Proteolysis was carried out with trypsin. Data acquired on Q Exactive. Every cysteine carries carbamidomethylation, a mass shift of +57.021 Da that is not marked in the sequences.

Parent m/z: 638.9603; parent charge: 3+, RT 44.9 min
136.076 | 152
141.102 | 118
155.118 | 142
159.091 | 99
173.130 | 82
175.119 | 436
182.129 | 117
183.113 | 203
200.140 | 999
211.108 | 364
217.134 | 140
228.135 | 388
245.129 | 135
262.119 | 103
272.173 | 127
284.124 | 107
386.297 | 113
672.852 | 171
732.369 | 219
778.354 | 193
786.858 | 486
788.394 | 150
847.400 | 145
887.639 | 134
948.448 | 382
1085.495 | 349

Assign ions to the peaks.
[(175.119, "y1 +R"), (732.369, "y5"), (847.400, "y6 +D"), (948.448, "y7 +T"), (1085.495, "y8 +H"), (786.858, "y12++"), (228.135, "b2 +NL"), (778.354, "y12-NH3++"), (211.108, "b2-NH3"), (200.140, "a2"), (217.134, "int. PF-CO"), (245.129, "int. PF"), (262.119, "int. FN"), (159.091, "immonium W")]

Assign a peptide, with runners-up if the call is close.
NLDPFNEHTDEELWR [near certain, 99%]

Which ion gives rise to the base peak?
You are looking at a2 at m/z 200.140, which corresponds to the first 2 residues (NL), charge 1+, minus CO.

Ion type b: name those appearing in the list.
b2.

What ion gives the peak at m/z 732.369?
The peak at m/z 732.369 belongs to y5, i.e. the last 5 residues (EELWR), charge 1+.

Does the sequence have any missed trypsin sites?
Missed sites: 0.